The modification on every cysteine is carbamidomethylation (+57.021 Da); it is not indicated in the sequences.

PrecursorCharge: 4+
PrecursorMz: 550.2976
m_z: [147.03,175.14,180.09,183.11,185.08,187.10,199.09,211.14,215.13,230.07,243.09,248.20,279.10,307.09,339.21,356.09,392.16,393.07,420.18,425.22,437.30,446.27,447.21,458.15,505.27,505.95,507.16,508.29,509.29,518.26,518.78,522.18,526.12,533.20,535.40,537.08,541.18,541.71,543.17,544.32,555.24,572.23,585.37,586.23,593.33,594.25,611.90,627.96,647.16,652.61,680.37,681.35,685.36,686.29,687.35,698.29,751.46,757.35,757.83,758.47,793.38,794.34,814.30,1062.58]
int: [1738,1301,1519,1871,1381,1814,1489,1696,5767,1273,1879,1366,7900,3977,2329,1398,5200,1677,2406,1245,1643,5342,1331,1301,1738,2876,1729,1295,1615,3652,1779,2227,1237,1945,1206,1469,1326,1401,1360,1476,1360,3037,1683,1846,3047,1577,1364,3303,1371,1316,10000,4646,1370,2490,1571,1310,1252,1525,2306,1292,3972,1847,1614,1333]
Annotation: 147.03 [y1] | 243.09 [b2-H2O] | 392.16 [b7 2+] | 543.17 [y14 3+] | 572.23 [b5] | 652.61 [y11 2+] | 685.36 [b6] | 686.29 [y6] | 757.83 [y13 2+] | 814.30 [y14 2+ or y7] | 1062.58 [y9]
Best hit: LM[Oxidation]SSHLPIQIFTKAFFSSK
How sure: 0.90
Molecular formula: C103H160N24O27S
Calculated monoisotopic mass: 2197.1605 Da
Matched intensity: 16%
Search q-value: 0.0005
Source protein: Sulfotransferase 2B1 (SULT2B1, O00204)
Protein positions: 121-139
Neutral mass: 2197.161 Da
Order taken from the database: L1-H5, Q9-I10, F11-K13, A14-S18

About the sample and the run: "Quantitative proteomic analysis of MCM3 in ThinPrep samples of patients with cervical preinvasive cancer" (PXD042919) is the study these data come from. The sample under study is from Homo sapiens. Sample details: material: cervical cytology cells (ThinPrep liquid-based sample); method: Orbitrap Fusion Lumos, DDA. Proteins were proteolysed with trypsin. Fragment m/z values are accurate only to about 0.5.